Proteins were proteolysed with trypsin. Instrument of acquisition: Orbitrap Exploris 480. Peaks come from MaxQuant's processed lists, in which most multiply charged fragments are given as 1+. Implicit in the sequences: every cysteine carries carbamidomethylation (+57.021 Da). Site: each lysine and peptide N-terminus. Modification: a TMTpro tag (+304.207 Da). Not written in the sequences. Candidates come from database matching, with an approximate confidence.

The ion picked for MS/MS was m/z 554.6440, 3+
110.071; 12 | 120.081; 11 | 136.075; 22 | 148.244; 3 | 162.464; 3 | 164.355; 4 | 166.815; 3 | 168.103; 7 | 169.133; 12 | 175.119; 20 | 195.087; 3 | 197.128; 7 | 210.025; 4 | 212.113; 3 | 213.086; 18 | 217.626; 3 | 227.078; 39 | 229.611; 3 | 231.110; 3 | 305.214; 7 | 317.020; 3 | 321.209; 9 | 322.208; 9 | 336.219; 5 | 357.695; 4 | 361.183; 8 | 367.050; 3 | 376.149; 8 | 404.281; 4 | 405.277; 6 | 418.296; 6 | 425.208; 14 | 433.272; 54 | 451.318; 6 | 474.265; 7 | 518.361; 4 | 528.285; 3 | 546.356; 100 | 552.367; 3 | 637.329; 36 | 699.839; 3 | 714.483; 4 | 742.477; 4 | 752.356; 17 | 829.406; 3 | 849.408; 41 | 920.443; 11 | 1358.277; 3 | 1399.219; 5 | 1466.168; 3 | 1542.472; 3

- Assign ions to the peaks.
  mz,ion
546.356,b2
433.272,b1
849.408,y7
637.329,y5
136.075,Imm-Y
175.119,y1
213.086,int(PD)
752.356,y6
425.208,y7^2
169.133,int(PV-CO)
920.443,y8
376.149,int(PDY)
361.183,y3
305.214,tag ion
197.128,int(PV)
474.265,y4
405.277,a1
518.361,a2
714.483,a4
742.477,b4

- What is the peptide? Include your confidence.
  QLPVAPDYIGER (99%)

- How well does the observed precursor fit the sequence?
  Compared with the calculated m/z (554.6442), the error amounts to -0.4 ppm.

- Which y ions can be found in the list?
  y1, y3, y4, y5, y6, y7 and y8.